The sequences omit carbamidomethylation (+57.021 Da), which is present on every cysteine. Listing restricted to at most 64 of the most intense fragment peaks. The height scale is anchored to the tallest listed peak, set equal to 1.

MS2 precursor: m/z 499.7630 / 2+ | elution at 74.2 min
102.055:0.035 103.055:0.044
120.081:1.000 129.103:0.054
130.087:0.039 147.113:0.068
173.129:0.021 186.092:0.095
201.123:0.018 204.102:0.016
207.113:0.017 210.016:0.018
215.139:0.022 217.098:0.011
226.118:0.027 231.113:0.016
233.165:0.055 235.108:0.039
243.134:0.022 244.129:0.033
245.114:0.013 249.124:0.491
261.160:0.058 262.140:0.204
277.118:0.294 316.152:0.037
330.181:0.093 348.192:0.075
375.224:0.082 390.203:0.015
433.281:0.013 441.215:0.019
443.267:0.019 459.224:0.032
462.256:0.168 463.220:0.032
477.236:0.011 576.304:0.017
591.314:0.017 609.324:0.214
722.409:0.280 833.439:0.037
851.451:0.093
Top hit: FEIFSIDK
Match probability: 0.99
Modified residues: none
Molecular formula: C48H71N9O14
Precursor error: -0.6 ppm
Share of listed intensity explained: 92%
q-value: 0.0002
Precursor neutral mass: 997.511 Da
Order taken from the database: none
Peaks accounted for:
102.055:0.035 [imm. E] 103.055:0.044 [none]
120.081:1.000 [imm. F] 129.103:0.054 [y1-H2O]
130.087:0.039 [y1-NH3] 147.113:0.068 [y1]
173.129:0.021 [SI-CO internal] 186.092:0.095 [none]
201.123:0.018 [SI internal] 204.102:0.016 [none]
207.113:0.017 [FS-CO internal] 210.016:0.018 [none]
215.139:0.022 [EI-CO internal] 217.098:0.011 [FS-H2O internal]
226.118:0.027 [none] 231.113:0.016 [none]
233.165:0.055 [IF-CO internal] 235.108:0.039 [FS internal]
243.134:0.022 [EI internal] 244.129:0.033 [y2-H2O]
245.114:0.013 [y2-NH3] 249.124:0.491 [a2]
261.160:0.058 [IF internal] 262.140:0.204 [y2]
277.118:0.294 [b2] 316.152:0.037 [SID internal]
330.181:0.093 [IFS-H2O internal] 348.192:0.075 [IFS internal]
375.224:0.082 [y3] 390.203:0.015 [b3]
433.281:0.013 [none] 441.215:0.019 [none]
443.267:0.019 [none] 459.224:0.032 [none]
462.256:0.168 [y4] 463.220:0.032 [FSID internal]
477.236:0.011 [EIFS internal] 576.304:0.017 [none]
591.314:0.017 [y5-H2O] 609.324:0.214 [y5]
722.409:0.280 [y6] 833.439:0.037 [y7-H2O]
851.451:0.093 [y7]

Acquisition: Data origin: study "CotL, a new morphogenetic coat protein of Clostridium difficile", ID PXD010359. This sample is of Clostridioides difficile 630 origin. Sample details: strain: 630; material: spores; extract: total spore proteins, urea 8 M. Enzyme: trypsin. Run on Q Exactive HF, fragmented with HCD.